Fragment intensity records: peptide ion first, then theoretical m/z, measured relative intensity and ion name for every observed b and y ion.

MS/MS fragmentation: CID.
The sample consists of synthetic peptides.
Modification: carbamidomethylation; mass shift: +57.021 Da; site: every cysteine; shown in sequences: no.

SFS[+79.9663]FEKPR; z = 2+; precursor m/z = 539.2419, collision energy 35
175.119; 12 (y1) | 235.108; 34 (b2) | 265.158; 1 (y4^2) | 272.172; 97 (y2) | 338.692; 17 (y5^2) | 400.267; 69 (y3) | 402.106; 14 (b3) | 422.192; 86 (y6^2) |
452.186; 13 (b7^2) | 495.726; 17 (y7^2) | 529.309; 52 (y4) | 676.378; 100 (y5) | 678.217; 40 (b5) | 806.312; 14 (b6) | 843.376; 23 (y6) | 903.365; 4 (b7)

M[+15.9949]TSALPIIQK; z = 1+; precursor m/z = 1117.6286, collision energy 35
388.255; 7 (y3) | 407.159; 3 (b4) | 501.340; 1 (y4) | 520.244; 6 (b5) | 598.392; 100 (y5) | 617.296; 2 (b6) | 711.476; 14 (y6) | 730.380; 10 (b7) |
782.513; 6 (y7) | 843.464; 12 (b8) | 869.545; 11 (y8) | 970.593; 3 (y9) | 971.523; 10 (b9)

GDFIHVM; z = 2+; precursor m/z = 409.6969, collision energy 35
150.058; 12 (y1) | 173.056; 29 (b2) | 249.127; 61 (y2) | 250.138; 2 (y4^2) | 320.124; 41 (b3) | 323.673; 92 (y5^2) | 335.171; 6 (b6^2) | 381.186; 28 (y6^2) |
386.186; 76 (y3) | 433.208; 13 (b4) | 499.270; 64 (y4) | 570.267; 14 (b5) | 646.338; 100 (y5) | 669.336; 14 (b6)

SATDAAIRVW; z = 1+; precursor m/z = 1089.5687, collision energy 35
460.267; 2 (y3) | 517.225; 3 (b6) | 573.351; 2 (y4) | 630.309; 2 (b7) | 644.388; 3 (y5) | 715.425; 100 (y6) | 786.410; 31 (b8) | 830.452; 3 (y7) |
885.479; 16 (b9) | 931.500; 1 (y8)

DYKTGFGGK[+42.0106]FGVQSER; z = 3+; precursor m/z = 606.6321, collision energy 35
175.119; 1 (y1) | 260.130; 7 (y4^2) | 279.098; 4 (b2) | 304.162; 7 (y2) | 309.664; 6 (y5^2) | 338.175; 4 (y6^2) | 391.194; 42 (y3) | 407.193; 12 (b3) |
411.709; 35 (y7^2) | 413.690; 2 (b8^2) | 496.762; 9 (y8^2) | 498.743; 35 (b9^2) | 508.240; 2 (b4) | 519.252; 67 (y4) | 525.272; 10 (y9^2) | 553.783; 28 (y10^2) |
565.262; 5 (b5) | 572.277; 57 (b10^2) | 600.788; 27 (b11^2) | 618.321; 18 (y5) | 627.317; 4 (y11^2) | 650.322; 28 (b12^2) | 655.828; 8 (y12^2) | 675.342; 100 (y6) |
706.352; 42 (y13^2) | 712.330; 8 (b6) | 714.351; 27 (b13^2) | 757.867; 5 (b14^2) | 769.352; 9 (b7) | 770.399; 41 (y14^2) | 822.410; 90 (y7) | 826.373; 5 (b8) |
992.516; 1 (y8) | 996.479; 24 (b9) | 1049.537; 1 (y9) | 1143.547; 7 (b10) | 1200.568; 3 (b11) | 1299.637; 3 (b12)